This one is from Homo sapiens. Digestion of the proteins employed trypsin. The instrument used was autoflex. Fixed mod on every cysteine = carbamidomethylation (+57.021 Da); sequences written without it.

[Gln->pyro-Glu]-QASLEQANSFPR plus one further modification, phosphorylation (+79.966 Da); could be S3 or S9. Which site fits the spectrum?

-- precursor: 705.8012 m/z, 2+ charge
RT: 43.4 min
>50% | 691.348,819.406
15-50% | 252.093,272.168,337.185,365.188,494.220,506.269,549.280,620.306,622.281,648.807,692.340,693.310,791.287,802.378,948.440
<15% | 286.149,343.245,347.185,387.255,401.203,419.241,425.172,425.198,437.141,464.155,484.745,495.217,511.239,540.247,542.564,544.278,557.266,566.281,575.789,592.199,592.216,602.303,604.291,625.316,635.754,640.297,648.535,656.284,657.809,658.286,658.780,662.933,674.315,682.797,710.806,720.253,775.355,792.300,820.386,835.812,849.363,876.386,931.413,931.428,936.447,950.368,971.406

y5 at 620.306, y6 at 691.348 and y7 at 819.406: consistent with S3, not with S9. The answer is S3, corresponding to [Gln->pyro-Glu]-QAS[Phospho]LEQANSFPR.

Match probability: 99%
Annotated peaks: b3-H3PO4 at 252.09 | y2 at 272.17 | b4-H3PO4 at 365.19 | y7-H2O(2+) at 401.20 | y3 at 419.24 | b5-H3PO4 at 494.22 | y4 at 506.27 | b5 at 592.20 | y5-H2O at 602.30 | y5 at 620.31 | b6-H3PO4 at 622.28 | y6-NH3 at 674.32 | y6 at 691.35 | b7-H3PO4 at 693.31 | b6 at 720.25 | b7 at 791.29 | y7-NH3 at 802.38 | y7 at 819.41 | y8-NH3 at 931.43 | y8 at 948.44